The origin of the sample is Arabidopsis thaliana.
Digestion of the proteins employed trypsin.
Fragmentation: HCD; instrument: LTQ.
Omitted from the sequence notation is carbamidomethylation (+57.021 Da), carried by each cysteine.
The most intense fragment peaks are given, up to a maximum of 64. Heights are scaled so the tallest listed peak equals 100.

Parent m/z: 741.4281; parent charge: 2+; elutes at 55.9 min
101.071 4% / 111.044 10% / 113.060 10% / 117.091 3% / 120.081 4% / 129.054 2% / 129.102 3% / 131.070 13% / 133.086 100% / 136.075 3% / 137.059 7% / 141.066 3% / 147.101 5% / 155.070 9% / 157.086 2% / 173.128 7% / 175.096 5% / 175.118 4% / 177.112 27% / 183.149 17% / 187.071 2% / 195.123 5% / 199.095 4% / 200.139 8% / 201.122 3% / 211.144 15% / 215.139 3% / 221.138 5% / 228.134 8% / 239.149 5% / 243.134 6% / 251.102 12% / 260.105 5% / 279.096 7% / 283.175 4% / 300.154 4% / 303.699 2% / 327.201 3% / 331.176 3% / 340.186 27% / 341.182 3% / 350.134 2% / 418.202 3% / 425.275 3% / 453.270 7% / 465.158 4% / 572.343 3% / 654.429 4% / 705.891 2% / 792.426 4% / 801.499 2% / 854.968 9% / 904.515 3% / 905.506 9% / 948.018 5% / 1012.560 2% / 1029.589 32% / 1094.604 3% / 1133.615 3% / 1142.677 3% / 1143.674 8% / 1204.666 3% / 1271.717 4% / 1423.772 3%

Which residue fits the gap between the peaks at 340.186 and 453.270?
The separation is 113.084, consistent with leucine or isoleucine (L/I) at residue mass 113.084.

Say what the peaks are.
175.12 (y1 +R), 654.43 (y6), 801.50 (y7 +F), 1029.59 (y9 +PM), 1142.68 (y10 +L), 1271.72 (y11 +E), 211.14 (b2 +PL), 340.19 (b3 +E), 453.27 (b4 +L), 1012.56 (y9-NH3), 183.15 (a2), 425.28 (a4), 120.08 (imm(F))

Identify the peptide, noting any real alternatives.
  PLELPMFPLVLGR - confident, 99%

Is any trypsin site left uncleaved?
Zero missed sites.